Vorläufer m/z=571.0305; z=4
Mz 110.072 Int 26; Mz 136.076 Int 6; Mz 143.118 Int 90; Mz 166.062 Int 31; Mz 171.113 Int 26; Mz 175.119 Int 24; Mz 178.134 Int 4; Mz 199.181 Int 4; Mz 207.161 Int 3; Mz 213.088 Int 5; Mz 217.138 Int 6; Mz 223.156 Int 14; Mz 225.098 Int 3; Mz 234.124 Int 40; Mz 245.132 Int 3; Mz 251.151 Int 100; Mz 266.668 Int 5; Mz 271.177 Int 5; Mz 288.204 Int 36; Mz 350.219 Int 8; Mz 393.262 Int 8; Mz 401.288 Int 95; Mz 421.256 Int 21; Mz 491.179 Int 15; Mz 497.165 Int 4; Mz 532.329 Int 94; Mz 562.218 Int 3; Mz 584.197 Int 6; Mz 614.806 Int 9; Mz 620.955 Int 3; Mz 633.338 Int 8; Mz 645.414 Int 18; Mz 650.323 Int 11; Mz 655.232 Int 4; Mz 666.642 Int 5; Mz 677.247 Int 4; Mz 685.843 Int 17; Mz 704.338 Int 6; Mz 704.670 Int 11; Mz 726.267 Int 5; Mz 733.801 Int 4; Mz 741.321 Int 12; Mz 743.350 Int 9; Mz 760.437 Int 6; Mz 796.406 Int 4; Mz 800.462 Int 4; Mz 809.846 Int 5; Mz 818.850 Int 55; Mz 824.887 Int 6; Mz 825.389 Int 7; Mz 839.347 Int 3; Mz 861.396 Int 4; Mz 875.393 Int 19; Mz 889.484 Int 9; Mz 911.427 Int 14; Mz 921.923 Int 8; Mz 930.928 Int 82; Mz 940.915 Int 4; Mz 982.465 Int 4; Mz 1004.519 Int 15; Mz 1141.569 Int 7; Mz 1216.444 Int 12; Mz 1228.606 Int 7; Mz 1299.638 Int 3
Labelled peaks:
110.07 imm. H
136.08 imm. Y
143.12 a2+
171.11 b2+
175.12 y1+
213.09 int(PD)
217.14 int(IM-CO)
223.16 int(IH-CO)
225.10 int(SH)
245.13 int(IM)
251.15 int(IH)
266.67 y4++
271.18 y2-NH3+
288.20 y2+
350.22 int(VIH)
393.26 a4+
401.29 y3+
421.26 b4+
491.18 int(PDYD)
497.17 int(HDQ(deam)D)
532.33 y4+
562.22 int(PDYDA)
614.81 y10++
620.96 y16+++
633.34 b6+
645.41 y5+
650.32 y11++
666.64 y17+++
685.84 y12++
704.34 y18+++
704.67 y18+++ isotope
743.35 y13++
760.44 y6+
796.41 b7+
809.85 b15-H2O++
818.85 b15++
824.89 y14++
825.39 y14++ isotope
875.39 b16++
889.48 y7+
911.43 b8+
921.92 y16-H2O++
930.93 y16++
940.92 b17++
982.47 b9+
1004.52 y8+
1141.57 y9+
1228.61 y10+
1299.64 y11+
Possible sequences:
1) AVIHPDYDAASHDQ(deam)DIMLLR (0.99)
Modifications: deamidation on Q14
Elemental formula: C99H153N27O33S
Species: Homo sapiens
Observed mass: 2280.093 Da

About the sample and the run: organism=Homo sapiens. Digestion of the proteins employed trypsin. MS2 fragmentation method: HCD.